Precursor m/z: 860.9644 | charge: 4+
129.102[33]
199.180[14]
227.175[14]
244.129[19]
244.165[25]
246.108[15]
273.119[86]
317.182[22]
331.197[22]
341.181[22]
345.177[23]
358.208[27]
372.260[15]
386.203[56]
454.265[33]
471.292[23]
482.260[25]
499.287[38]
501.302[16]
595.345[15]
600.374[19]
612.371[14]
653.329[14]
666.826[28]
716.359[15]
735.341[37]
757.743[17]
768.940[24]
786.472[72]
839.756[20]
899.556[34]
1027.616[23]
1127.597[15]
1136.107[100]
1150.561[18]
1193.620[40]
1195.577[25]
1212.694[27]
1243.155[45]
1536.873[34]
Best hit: TGNLLLTSGVVDPQTGHVDPNLGQQISVVEKPK
P(correct): 0.99
Could also be: -
Modifications: none
Molecular formula: C150H250N42O50
Theoretical neutral mass: 3439.8311 Da
Error: -0.8 ppm
Matched intensity: 81%
Bonds covered: 16 of 32
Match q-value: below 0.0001
From protein: Protein 4.1 homolog isoform X1 (LOC113494423, A0A7E5VJS5)
Protein positions: 1627-1659
Protein's organism: Trichoplusia ni
Residues whose order the peaks leave open: T1-N3, T7-V10, P13-D19, P20-L22, G23-Q24, S27-V28, P32-K33
Explained peaks: {"1136.107": "y21++", "273.119": "b3+", "786.472": "y7+", "386.203": "b4+", "1243.155": "y23++", "1193.620": "y22++", "499.287": "b5+", "899.556": "y8+", "1536.873": "y14+", "129.102": "y1-H2O+", "454.265": "internal VEKP", "1212.694": "y11+", "358.208": "a4+", "482.260": "b5-NH3+", "244.165": "y2+", "768.940": "y14++", "1027.616": "y9+", "345.177": "internal TSGV", "471.292": "a5+", "244.129": "internal SGV", "600.374": "y5+", "757.743": "y21+++", "501.302": "y4+", "372.260": "y3+", "246.108": "internal TSG", "1127.597": "y21-NH3++", "595.345": "b6-NH3+", "227.175": "internal LL", "612.371": "b6+", "199.180": "internal LL-CO"}

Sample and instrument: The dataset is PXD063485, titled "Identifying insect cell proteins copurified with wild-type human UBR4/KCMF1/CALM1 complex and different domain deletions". The specimen is from Trichoplusia ni. Experimental condition: strain: High Five cells; material: purified recombinant human UBR4/KCMF1/CALM1 complex with copurified insect proteins; extract: HisTrap affinity and size-exclusion purification. The peptides come from proteins digested with trypsin. Acquisition: HCD on Orbitrap Exploris 480.